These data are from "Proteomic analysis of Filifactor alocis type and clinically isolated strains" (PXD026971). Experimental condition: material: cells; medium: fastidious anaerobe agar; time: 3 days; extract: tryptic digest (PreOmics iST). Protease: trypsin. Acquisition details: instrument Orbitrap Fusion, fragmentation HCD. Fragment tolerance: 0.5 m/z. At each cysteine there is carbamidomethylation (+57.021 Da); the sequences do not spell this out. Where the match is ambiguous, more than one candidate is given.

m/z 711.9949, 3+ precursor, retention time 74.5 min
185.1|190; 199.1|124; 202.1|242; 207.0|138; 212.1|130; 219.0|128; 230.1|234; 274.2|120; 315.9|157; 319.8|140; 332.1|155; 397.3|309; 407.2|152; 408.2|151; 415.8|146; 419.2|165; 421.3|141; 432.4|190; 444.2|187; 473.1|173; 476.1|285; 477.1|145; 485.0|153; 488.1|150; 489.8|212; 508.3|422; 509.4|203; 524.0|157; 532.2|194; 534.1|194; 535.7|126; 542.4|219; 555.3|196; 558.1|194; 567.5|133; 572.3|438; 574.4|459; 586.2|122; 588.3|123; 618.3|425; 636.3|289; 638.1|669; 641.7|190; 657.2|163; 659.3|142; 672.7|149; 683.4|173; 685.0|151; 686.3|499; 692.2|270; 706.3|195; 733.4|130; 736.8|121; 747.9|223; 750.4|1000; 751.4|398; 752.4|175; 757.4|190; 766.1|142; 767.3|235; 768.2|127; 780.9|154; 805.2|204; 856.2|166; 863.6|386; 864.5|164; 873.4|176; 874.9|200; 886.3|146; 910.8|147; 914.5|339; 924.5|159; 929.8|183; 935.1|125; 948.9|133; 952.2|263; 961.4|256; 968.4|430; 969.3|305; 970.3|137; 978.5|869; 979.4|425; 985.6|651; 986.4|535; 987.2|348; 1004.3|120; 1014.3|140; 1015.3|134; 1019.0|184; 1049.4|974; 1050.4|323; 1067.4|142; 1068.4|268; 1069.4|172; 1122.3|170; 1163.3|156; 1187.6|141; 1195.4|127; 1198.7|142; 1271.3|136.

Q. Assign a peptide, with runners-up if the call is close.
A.
1. QTYMNFSNVADLNQSM[Oxidation]VR	0.99

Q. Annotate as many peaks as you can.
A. 212.1 -> b2-H2O, 230.1 -> b2, 274.2 -> y2, 421.3 -> y3, 432.4 -> y7^2+, 508.3 -> y4, 636.3 -> y5, 638.1 -> b5, 706.3 -> parent-H2O^3+, 750.4 -> y6, 751.4 -> y6 isotope, 767.3 -> b6-H2O, 768.2 -> b6-H2O isotope, 863.6 -> y7, 864.5 -> y7 isotope, 968.4 -> b8-H2O, 969.3 -> b8-H2O isotope, 978.5 -> y8, 979.4 -> y8 isotope, 1049.4 -> y9, 1050.4 -> y9 isotope

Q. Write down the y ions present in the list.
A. y2, y3, y4, y5, y6, y7, y8 and y9.

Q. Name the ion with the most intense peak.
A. The ion y6 gives the peak at m/z 750.4; it corresponds to the last 6 residues (NQSMVR), charge 1+.

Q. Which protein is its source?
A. Type IV pilus assembly protein PilM (HMPREF0389_00416, D6GS60), residues 365 to 382.

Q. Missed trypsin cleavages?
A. No missed sites.